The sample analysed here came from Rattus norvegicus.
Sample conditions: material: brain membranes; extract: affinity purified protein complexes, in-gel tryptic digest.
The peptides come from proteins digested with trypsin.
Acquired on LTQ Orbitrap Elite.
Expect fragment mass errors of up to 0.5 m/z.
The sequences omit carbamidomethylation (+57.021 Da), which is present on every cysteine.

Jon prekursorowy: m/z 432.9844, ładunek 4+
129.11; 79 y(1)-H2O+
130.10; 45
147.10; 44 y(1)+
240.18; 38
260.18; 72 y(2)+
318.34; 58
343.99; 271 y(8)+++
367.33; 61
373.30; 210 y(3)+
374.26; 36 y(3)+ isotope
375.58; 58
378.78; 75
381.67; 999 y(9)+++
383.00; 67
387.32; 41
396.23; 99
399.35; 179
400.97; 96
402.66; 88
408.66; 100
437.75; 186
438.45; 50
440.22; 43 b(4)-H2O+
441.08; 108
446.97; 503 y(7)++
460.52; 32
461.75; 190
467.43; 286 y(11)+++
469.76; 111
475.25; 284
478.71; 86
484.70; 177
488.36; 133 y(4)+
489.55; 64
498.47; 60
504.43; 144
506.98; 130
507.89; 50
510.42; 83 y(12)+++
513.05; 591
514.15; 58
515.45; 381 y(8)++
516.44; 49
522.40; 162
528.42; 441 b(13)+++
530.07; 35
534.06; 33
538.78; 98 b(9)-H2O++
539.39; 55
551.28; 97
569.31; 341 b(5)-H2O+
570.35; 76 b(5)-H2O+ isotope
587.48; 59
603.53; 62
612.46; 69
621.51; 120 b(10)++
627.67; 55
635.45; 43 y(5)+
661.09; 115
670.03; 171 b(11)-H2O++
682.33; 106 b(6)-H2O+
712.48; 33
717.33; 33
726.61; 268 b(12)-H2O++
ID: EAEKELHEKFDLLK
Probability: 0.99
Error: -0.5 ppm
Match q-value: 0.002
From protein: Septin-11 (Septin11, B3GNI6)
Residues: 358-371